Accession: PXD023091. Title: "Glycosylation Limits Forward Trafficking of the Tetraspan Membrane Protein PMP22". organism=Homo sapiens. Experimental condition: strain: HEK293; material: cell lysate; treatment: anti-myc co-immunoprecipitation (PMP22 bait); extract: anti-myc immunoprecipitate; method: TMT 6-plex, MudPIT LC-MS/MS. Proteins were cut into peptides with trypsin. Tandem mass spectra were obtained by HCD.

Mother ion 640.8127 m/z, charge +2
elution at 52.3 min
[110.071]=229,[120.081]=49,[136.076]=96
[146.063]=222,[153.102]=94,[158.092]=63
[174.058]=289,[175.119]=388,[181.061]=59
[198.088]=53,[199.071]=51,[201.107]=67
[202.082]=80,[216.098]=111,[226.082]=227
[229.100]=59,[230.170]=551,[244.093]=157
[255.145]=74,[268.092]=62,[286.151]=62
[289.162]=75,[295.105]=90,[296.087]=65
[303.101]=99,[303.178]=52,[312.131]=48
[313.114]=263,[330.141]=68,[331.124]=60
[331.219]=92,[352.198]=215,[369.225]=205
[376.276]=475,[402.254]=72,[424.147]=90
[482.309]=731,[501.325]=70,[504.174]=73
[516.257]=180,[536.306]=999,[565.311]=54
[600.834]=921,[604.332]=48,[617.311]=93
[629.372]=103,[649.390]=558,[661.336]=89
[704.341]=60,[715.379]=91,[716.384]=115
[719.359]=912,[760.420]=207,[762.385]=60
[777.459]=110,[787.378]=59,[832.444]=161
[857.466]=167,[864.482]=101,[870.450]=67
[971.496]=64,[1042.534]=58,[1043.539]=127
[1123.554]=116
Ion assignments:
- y1 +K[TMT6plex], 376.276
- y2 +C[Carbamidomethyl], 536.306
- y3 +L, 649.390
- y5 +SQ, 864.482
- b1 +[Acetyl]-M, 174.058
- b2 +E, 303.101
- b4 +NS, 504.174
- y4-NH3, 760.420
- a1, 146.063
- int(NSQ-H2O), 312.131
- int(ENS-H2O), 313.114
- int(NSQ), 330.141
- int(ENS), 331.124
- tag ion, 230.170
Assignment: [Acetyl]-MENSQLC[Carbamidomethyl]K[TMT6plex]
Match confidence: confident
Also possible: n/a
Mods: acetylation on the N-terminus, carbamidomethylation on C7 and a TMT 6/10/11-plex tag on K8; Theoretical neutral mass: 1279.6103 Da; Precursor error: +0.4 ppm; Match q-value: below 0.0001; From protein: Heterogeneous nuclear ribonucleoprotein A0 (HNRNPA0, Q13151); Position in protein: 1-8; Species: Homo sapiens; Neutral mass: 1279.611 Da; Order taken from the database: none